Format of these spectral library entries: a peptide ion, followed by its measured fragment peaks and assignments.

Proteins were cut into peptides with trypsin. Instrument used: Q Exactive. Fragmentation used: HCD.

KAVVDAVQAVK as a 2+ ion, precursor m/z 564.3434
120.081 = 27
127.087 = 5
129.066 = 4
129.103 = 100 "y1-H2O"
130.087 = 21 "y1-NH3"
136.076 = 13
141.102 = 7
143.118 = 8
147.113 = 27 "y1"
169.097 = 7
171.077 = 5
171.149 = 6
175.119 = 8
183.149 = 5
186.087 = 6
186.124 = 22
187.072 = 5
187.108 = 22
197.165 = 9
199.145 = 5
201.124 = 6
214.119 = 11
215.103 = 10
216.098 = 23
224.176 = 6
228.134 = 5
229.093 = 5
229.119 = 7
233.164 = 14
242.186 = 7
244.093 = 6
246.156 = 6
246.179 = 4 "y2"
260.196 = 9
261.160 = 19
270.145 = 6
286.140 = 5
313.188 = 8
315.166 = 5
343.164 = 4
374.240 = 7
428.251 = 6 "y4-NH3"
442.231 = 6
445.279 = 10 "y4"
472.251 = 5
544.346 = 8 "y5"
571.321 = 5
572.324 = 5
590.289 = 8
670.389 = 5
671.394 = 7
683.405 = 8 "b7"
701.422 = 5
703.374 = 4
713.356 = 6
754.450 = 5
812.423 = 7
816.458 = 4
829.469 = 6 "y8"
868.492 = 8
869.484 = 4
886.502 = 24
915.529 = 4
999.586 = 14 "y10"
Posterior probability: 95%

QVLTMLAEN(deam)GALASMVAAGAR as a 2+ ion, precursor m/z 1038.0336
120.081 = 16
129.102 = 14
136.076 = 18
147.113 = 7
155.117 = 8
175.119 = 20 "y1"
182.129 = 19
183.113 = 25
197.129 = 15 "internal LT-H2O"
199.181 = 22
200.140 = 44 "a2"
204.135 = 9
205.099 = 8 "internal TM-CO"
210.124 = 18 "b2-H2O"
215.140 = 14 "internal LT"
226.119 = 13
227.176 = 16
228.134 = 42 "b2"
233.096 = 8 "internal TM"
242.151 = 11 "internal GAL"
296.198 = 11
303.178 = 11 "y3"
323.208 = 13 "b3-H2O"
324.191 = 9 "b3-NH3"
326.243 = 7
328.169 = 14 "internal LTM-H2O"
341.219 = 25 "b3"
346.180 = 14 "internal LTM"
373.191 = 7 "internal MVAA"
374.215 = 10 "y4"
379.237 = 9
406.245 = 10
407.229 = 48
417.218 = 7 "internal TMLA"
424.258 = 21 "b4-H2O"
425.240 = 28 "b4-NH3"
442.213 = 8
442.267 = 14 "b4"
445.254 = 21 "y5"
459.262 = 9 "internal LTML"
462.271 = 8
470.474 = 7
479.298 = 7
538.270 = 22
555.297 = 15 "b5-H2O"
556.288 = 15 "b5-NH3"
573.310 = 9 "b5"
668.384 = 7 "b6-H2O"
762.396 = 15 "y8"
833.422 = 20 "y9"
946.520 = 29 "y10"
984.511 = 7
1017.550 = 21 "y11"
1074.576 = 100 "y12"
1097.614 = 11
1098.600 = 7
1189.600 = 97 "y13"
1300.665 = 9
1318.644 = 68 "y14"
1389.677 = 62 "y15"
1462.773 = 7
1502.773 = 30 "y16"
1633.799 = 15 "y17"
1734.855 = 14 "y18"
Posterior probability: 99%

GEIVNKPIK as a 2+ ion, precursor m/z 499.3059
120.081 = 24
124.040 = 8
129.102 = 81 "y1-H2O"
130.087 = 38 "y1-NH3"
136.076 = 30
141.065 = 31
141.074 = 9
147.113 = 61 "y1"
158.093 = 6
159.077 = 34 "a2"
159.086 = 16
175.119 = 23
183.149 = 17 "internal PI-CO"
185.104 = 4
185.165 = 27 "internal IV-CO"
187.072 = 54 "b2"
197.129 = 5
204.135 = 4
211.145 = 20 "internal PI"
213.160 = 9 "internal IV"
214.118 = 5 "internal VN"
215.140 = 7
226.119 = 18
229.155 = 29
243.146 = 23 "internal NK"
244.168 = 6
253.166 = 53
260.198 = 8 "y2"
267.117 = 6
270.192 = 30
272.162 = 8 "a3"
273.135 = 7
278.155 = 7
280.152 = 6
295.112 = 5
300.156 = 27 "b3"
312.179 = 8 "b6-H2O 2+"
325.188 = 5
327.206 = 5 "internal IVN"
339.239 = 16 "y3-H2O"
343.236 = 12
349.734 = 6 "y6 2+"
357.250 = 100 "y3"
357.293 = 5
364.134 = 5
365.188 = 10
368.190 = 8
382.146 = 4
385.258 = 12
406.276 = 7 "y7 2+"
453.283 = 5 "internal NKPI"
467.338 = 6
481.219 = 8
485.345 = 20 "y4"
552.355 = 6
555.294 = 6
582.370 = 10
599.388 = 48 "y5"
659.297 = 12
681.439 = 6
693.344 = 4
698.456 = 70 "y6"
738.425 = 5
811.539 = 26 "y7"
Posterior probability: 99%